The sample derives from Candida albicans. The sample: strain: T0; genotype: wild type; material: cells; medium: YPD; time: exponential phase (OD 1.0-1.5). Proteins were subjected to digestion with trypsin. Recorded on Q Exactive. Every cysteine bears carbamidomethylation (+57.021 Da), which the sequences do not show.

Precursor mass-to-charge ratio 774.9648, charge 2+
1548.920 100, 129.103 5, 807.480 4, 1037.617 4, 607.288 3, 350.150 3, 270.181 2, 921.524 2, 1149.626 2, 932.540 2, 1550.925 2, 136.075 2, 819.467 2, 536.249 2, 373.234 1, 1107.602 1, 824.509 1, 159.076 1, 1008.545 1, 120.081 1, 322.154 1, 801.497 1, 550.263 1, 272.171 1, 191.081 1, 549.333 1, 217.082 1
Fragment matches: 272.17: y2, 824.51: y7, 1037.62: y9, 270.18: b3, 807.48: y7-NH3, 921.52: y8-NH3, 1149.63: y10-NH3, 129.10: a2, 1548.92: precursor
Candidates, best first:
  GVLIEVNPSVRIPR [90%]
Chemical formula: C69H121N21O19
Calculated monoisotopic mass: 1547.9148 Da
Precursor error: +0.2 ppm
Explained intensity: 81%
Cleavages seen: 4 of 13
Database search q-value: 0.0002